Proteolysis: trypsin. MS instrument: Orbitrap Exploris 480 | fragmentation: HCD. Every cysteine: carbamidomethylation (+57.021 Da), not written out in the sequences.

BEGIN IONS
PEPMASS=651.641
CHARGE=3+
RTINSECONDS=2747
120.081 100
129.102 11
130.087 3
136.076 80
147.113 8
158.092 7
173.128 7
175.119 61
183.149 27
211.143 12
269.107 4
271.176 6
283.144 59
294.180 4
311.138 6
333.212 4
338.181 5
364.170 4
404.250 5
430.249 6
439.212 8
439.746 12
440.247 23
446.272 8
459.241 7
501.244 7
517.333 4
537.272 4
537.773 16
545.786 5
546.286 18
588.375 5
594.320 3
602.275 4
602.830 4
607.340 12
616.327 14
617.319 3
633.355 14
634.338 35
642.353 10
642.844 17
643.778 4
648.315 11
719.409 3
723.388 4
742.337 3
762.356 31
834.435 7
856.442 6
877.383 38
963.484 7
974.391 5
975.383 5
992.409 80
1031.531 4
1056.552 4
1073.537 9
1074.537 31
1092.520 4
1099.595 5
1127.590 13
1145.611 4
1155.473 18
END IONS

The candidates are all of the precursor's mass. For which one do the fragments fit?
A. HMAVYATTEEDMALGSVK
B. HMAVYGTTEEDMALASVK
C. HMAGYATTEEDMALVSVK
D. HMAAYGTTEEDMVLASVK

B
Matched ions (b and y): 5 for A, 12 for B, 3 for C and 5 for D.

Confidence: 99%
Peak identities:
129.102  y1-H2O
130.087  y1-NH3
136.076  Y immonium
147.113  y1
269.107  b2
333.212  y3
404.250  y4
439.212  b4
517.333  y5
588.375  y6
602.275  b5
719.409  y7
742.337  b7-H2O
834.435  y8
963.484  y9
1092.520  y10